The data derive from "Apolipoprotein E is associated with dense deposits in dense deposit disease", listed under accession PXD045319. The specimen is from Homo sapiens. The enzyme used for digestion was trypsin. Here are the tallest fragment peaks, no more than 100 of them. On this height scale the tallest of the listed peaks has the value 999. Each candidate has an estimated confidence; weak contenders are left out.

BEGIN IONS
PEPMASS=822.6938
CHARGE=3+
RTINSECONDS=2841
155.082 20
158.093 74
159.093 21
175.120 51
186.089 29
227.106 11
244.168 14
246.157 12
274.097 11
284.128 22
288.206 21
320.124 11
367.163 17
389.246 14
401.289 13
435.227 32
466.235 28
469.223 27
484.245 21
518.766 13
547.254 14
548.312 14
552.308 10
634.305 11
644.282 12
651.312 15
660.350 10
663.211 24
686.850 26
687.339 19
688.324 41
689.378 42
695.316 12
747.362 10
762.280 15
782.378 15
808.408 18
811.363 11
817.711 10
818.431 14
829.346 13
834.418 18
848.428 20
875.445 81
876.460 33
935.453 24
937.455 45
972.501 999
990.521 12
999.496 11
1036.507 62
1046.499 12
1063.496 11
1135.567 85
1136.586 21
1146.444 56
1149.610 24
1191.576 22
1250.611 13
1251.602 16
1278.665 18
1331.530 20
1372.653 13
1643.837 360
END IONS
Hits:
- (cam)-GAPEGTVC(cam)GSDGADYPGEC(cam)QLLR	outside chance, 35%
Measured neutral mass: 2465.060 Da
Annotation: 175.120: y(1); 288.206: y(2); 401.289: y(3); 689.378: y(5); 818.431: y(6); 875.445: y(7); 972.501: y(8); 1135.567: y(9); 1250.611: y(10); 186.089: b(2); 829.346: b(8); 1331.530: b(14); 651.312: b(7)-18; 158.093: a(2); 155.082: int(PG); 227.106: int(PE); 284.128: int(PEG); 484.245: int(PEGTV)